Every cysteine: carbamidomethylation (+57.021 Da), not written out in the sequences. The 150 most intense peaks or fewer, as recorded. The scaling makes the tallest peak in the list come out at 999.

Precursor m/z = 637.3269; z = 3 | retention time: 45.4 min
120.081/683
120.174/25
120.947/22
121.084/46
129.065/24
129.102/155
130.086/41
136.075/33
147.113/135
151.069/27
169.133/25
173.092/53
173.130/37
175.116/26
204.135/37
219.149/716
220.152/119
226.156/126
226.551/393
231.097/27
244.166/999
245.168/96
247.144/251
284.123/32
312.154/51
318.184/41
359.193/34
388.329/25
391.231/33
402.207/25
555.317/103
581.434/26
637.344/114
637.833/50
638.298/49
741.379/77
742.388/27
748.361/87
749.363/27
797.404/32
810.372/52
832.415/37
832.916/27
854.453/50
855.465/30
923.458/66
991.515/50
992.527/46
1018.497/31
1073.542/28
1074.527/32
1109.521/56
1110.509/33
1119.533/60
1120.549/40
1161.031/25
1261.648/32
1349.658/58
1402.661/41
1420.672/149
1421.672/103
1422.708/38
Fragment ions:
147.11 → y1 +K
244.17 → y2 +P
359.19 → y3 +D
555.32 → y5 +PV
741.38 → y7 +GE
854.45 → y8 +L
991.52 → y9 +H
1261.65 → y12 +GNV
832.42 → y16++
247.14 → b2 +FV
318.18 → b3 +A
129.10 → y1-H2O
130.09 → y1-NH3
226.16 → y2-H2O
1073.54 → y10-NH3
219.15 → a2
173.09 → int(AT)
231.10 → int(TE)
284.12 → int(GEP)
312.15 → int(PVD)
120.08 → immonium F
121.08 → immonium F M+1
220.15 → a2 M+1
245.17 → y2 M+1
742.39 → y7 M+1
832.92 → y16++ M+1
992.53 → y9 M+1
Assignment: FVATETGNVHLGEPVDPK (confidence 99%)
Elemental formula: C85H132N22O28
Error: +0.4 ppm
Intensity explained: 68%
Backbone bonds with an ion: 10 of 17
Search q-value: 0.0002
Protein match: Fumarylacetoacetase-like C-terminal domain-containing protein (FOMPIDRAFT_1024504, S8E5Y2)
Residues: 14-31
Observed mass: 1908.959 Da
Order not fixed by the main ion series: F1-V2, T4-T6, G7-V9, G12-E13, P14-V15

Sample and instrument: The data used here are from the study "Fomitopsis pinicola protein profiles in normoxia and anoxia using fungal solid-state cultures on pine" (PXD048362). Taxonomy: Fomitopsis pinicola. For digestion, trypsin was used. The instrument was Orbitrap Exploris 480.